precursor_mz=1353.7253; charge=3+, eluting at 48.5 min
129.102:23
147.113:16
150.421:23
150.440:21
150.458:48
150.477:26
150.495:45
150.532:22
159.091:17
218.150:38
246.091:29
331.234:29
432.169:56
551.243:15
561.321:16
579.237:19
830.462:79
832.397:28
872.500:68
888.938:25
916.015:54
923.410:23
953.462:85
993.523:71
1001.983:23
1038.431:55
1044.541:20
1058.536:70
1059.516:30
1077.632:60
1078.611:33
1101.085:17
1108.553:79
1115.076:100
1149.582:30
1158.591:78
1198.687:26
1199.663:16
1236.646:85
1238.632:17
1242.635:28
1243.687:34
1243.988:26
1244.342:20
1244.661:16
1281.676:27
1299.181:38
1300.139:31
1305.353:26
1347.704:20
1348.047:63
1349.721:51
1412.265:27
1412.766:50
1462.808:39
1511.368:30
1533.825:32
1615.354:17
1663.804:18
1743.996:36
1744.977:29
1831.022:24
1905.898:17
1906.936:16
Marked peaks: 129.102 (y1-H2O) | 147.113 (y1) | 159.091 (imm(W)) | 218.150 (y2) | 246.091 (b2) | 331.234 (y3) | 432.169 (b3) | 551.243 (a4) | 561.321 (y5) | 579.237 (b4) | 830.462 (y8) | 832.397 (b13++) | 872.500 (y16++) | 888.938 (b14++) | 916.015 (y17++) | 923.410 (b7) | 953.462 (b15++) | 993.523 (y9) | 1001.983 (b16++) | 1038.431 (b8) | 1058.536 (b17++) | 1077.632 (y20++) | 1108.553 (y10) | 1115.076 (b18++) | 1149.582 (b19-H2O++) | 1158.591 (b19++) | 1198.687 (y22++) | 1236.646 (y11) | 1242.635 (b21++) | 1299.181 (b22++) | 1347.704 (prec-H2O+++) | 1348.047 (prec-NH3+++) | 1349.721 (y12) | 1412.265 (b24++) | 1412.766 (b24++ M+1) | 1462.808 (y13) | 1511.368 (y27++) | 1533.825 (b26++) | 1615.354 (b27++) | 1663.804 (b13) | 1743.996 (y16) | 1831.022 (y17) | 1905.898 (b15)
Ranking:
1. MNWFKTDDIRIQDIEPLISPAILIKDYPATTEIAK: 99%
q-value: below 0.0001
Species: Akkermansia muciniphila

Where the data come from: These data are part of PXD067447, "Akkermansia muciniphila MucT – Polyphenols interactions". The sample analysed here came from Akkermansia muciniphila ATCC BAA-835. The sample: strain: MucT (ATCC BAA-835); material: cells; medium: basal medium; treatment: vehicle control; time: 21 h. Proteolytic enzyme: trypsin. The instrument was Orbitrap Exploris 480, and the fragmentation method was HCD.